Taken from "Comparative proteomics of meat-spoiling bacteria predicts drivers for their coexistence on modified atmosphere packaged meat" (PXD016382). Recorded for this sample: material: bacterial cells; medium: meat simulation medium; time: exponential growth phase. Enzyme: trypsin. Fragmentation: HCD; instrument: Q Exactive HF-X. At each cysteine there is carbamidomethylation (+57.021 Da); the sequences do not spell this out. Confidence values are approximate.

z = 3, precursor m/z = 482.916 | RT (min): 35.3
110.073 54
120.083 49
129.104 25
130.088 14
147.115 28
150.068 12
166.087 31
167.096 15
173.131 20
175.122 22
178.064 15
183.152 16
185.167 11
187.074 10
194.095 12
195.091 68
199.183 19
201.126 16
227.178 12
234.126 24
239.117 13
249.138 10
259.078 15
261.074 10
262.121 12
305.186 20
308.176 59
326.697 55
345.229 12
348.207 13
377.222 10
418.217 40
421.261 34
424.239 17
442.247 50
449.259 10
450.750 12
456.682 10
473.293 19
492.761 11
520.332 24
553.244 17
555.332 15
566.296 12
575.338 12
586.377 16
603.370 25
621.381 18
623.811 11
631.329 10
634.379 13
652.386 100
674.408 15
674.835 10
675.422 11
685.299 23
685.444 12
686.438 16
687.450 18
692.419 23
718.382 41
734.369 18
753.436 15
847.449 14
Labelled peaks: 175.122 y1; 734.369 y6; 847.449 y7; 492.761 y8++; 566.296 y9++; 623.811 y10++; 201.126 b2; 173.131 a2; 110.073 immonium H; 120.083 immonium F
Ranked matches:
1. VTDFHLTHYGTR	99%
Share of listed intensity explained: 16%; Cleavages seen: 6 of 11; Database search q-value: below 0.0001